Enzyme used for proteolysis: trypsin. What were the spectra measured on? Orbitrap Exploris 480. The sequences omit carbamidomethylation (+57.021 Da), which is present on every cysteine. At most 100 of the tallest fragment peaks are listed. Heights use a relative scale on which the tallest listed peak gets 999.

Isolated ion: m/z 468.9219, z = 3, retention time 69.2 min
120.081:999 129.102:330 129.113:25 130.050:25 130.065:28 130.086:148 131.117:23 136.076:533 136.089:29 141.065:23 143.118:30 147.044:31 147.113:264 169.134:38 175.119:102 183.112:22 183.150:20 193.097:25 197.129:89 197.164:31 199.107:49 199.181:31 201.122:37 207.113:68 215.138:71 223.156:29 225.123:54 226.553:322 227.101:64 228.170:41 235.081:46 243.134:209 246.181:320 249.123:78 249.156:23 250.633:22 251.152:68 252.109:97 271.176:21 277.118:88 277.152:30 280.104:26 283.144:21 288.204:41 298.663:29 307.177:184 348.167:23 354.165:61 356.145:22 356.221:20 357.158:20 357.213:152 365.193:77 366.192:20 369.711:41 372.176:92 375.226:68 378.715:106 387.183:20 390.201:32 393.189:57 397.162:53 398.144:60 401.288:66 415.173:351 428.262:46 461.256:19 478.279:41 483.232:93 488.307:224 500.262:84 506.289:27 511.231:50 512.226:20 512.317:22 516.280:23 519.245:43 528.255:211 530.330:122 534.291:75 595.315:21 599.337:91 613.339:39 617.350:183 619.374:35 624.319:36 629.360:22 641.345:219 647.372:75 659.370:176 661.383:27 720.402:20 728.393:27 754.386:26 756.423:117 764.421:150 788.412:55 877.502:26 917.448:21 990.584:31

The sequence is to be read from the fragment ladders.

The precursor is at m/z 468.9219, its charge is 3+, and its neutral mass is 1403.744 Da.

We read the y series from the C-terminus, starting from water plus a proton (19.018):
y1 147.113: +128.095 = K
y2 246.181: +99.068 = V
y3 375.226: +129.045 = E
y4 488.307: +113.081 = L/I
y5 617.350: +129.043 = E
y6 764.421: +147.071 = F
y7 877.502: +113.081 = L/I
y8 990.584: +113.082 = L/I
Gap from the last y ion to MH+: 414.17 = an unassigned stretch

b series, N-terminal residue first, counted from a proton (1.007):
b? 415.173: +414.166 = an unassigned stretch
b? 528.255: +113.082 = L/I
b? 641.345: +113.090 = L/I
b? 788.412: +147.067 = F
b? 917.448: +129.036 = E

The steps fix <414.166>LLFELEVK, where a mass stands for residues that they leave open. Read L as L or I.

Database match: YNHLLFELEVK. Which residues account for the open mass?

Gap 414.166 -> YNH (414.165)
Total: 1403.745 Da calculated, 1403.744 Da from the precursor.

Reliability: 0.99
Annotated peaks:
120.081  Imm-F
129.102  y1-H2O
130.086  y1-NH3
136.076  Imm-Y
147.113  y1
215.138  int. EL-CO
223.156  int. HL-CO
225.123  int. EL-H2O
228.170  y2-H2O
243.134  int. EL
246.181  y2
249.123  int. FE-CO
251.152  int. HL
252.109  int. NH
277.118  int. FE
354.165  int. ELE-H2O
357.213  y3-H2O
365.193  int. NHL
372.176  int. ELE
375.226  y3
390.201  int. LFE
397.162  b3-H2O
398.144  b3-NH3
415.173  b3
478.279  int. NHLL
488.307  y4
500.262  a4
511.231  b4-NH3
519.245  int. FELE
528.255  b4
599.337  y5-H2O
617.350  y5
624.319  b5-NH3
641.345  b5
764.421  y6
788.412  b6
877.502  y7
917.448  b7
990.584  y8